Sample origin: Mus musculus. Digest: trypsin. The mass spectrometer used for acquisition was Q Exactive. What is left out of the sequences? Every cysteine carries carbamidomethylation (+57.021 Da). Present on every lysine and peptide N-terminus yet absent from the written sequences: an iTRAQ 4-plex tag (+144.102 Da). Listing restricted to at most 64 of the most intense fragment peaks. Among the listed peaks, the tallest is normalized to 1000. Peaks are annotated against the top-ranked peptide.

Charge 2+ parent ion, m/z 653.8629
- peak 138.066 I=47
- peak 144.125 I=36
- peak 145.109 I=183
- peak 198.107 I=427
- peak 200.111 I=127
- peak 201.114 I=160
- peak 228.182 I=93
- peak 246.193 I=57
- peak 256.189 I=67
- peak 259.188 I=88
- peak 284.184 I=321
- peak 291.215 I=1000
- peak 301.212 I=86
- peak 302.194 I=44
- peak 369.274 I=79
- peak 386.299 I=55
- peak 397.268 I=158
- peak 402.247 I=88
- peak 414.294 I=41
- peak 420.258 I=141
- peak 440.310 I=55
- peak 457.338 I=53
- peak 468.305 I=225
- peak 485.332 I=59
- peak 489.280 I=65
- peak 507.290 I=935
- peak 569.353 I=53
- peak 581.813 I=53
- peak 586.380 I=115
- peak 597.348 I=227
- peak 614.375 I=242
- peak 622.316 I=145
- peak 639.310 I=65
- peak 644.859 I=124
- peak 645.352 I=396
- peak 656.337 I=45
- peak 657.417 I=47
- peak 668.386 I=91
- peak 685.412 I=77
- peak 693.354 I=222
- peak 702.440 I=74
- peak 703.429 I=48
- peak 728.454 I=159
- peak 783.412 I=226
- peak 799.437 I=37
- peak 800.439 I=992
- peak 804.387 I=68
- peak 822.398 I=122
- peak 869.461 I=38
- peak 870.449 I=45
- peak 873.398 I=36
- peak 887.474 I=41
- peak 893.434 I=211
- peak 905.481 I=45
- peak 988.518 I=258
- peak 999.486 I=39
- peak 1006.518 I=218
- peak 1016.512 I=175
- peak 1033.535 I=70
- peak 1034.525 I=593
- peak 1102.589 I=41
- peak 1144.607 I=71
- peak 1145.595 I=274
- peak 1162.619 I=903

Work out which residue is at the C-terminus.
Lysine, i.e. K.

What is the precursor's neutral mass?
The m/z less the proton mass (1.00728), all multiplied by 2, is 1305.711 Da.

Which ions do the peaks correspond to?
y1 = 291.215, y2 = 420.258, y3 = 507.290, y4 = 622.316, y5 = 693.354, y6 = 822.398, y7 = 893.434, y8 = 1006.518, b1 = 301.212, b2 = 414.294, b3 = 485.332, b4 = 614.375, b5 = 685.412, b6 = 800.439, b7 = 887.474, b8 = 1016.512, y2-H2O = 402.247, y3-H2O = 489.280, y6-H2O = 804.387, b2-NH3 = 397.268, b3-NH3 = 468.305, b4-NH3 = 597.348, b5-NH3 = 668.386, b6-NH3 = 783.412, b7-H2O = 869.461, b7-NH3 = 870.449, b8-NH3 = 999.486, a2 = 386.299, a3 = 457.338, a4 = 586.380, a5 = 657.417, a8 = 988.518, parent-H2O++ = 644.859, parent-NH3++ = 645.352, whole tag = 145.109

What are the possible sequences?
RLAEADSEK
Posterior probability: 0.99
Next best: none found

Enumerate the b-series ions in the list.
b1, b2, b3, b4, b5, b6, b7 and b8.

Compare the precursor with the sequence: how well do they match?
Theoretical m/z = 653.8639, thus error = -1.5 ppm.

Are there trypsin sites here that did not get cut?
Uncut after R1; total 1.

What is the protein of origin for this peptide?
Outer dense fiber protein 2 (Odf2, A3KGV1), residues 296 to 304; number of other genes with the same peptide: 1.